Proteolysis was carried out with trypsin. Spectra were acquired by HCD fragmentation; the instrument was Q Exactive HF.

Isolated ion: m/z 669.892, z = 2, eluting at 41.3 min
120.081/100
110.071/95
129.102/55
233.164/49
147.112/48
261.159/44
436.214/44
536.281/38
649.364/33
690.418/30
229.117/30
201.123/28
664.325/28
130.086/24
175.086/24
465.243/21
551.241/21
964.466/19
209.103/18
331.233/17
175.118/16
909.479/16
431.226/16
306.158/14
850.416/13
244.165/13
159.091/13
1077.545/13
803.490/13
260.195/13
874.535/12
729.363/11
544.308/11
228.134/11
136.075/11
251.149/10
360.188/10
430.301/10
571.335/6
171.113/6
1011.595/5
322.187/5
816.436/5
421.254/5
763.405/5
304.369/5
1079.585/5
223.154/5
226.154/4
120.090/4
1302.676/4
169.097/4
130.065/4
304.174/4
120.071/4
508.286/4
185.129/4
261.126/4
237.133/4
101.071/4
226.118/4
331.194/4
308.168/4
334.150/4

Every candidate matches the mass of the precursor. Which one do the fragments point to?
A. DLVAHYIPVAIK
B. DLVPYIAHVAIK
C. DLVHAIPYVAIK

Option C, DLVHAIPYVAIK.

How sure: very strong, 99%
Annotation:
imm(H): 110.071
y1-H2O: 129.102
y1-NH3: 130.086
imm(Y): 136.075
y1: 147.112
internal VA: 171.113
internal AI: 185.129
a2: 201.123
internal HA: 209.103
b2: 229.117
internal VH: 237.133
y2: 260.195
internal VHA: 308.168
internal HAI: 322.187
y3: 331.233
internal PYV: 360.188
internal LVHA: 421.254
y4: 430.301
internal PYVA: 431.226
b4: 465.243
a5: 508.286
b5: 536.281
internal PYVAI: 544.308
b6: 649.364
y6: 690.418
y8: 874.535
b8: 909.479
y9: 1011.595
b10: 1079.585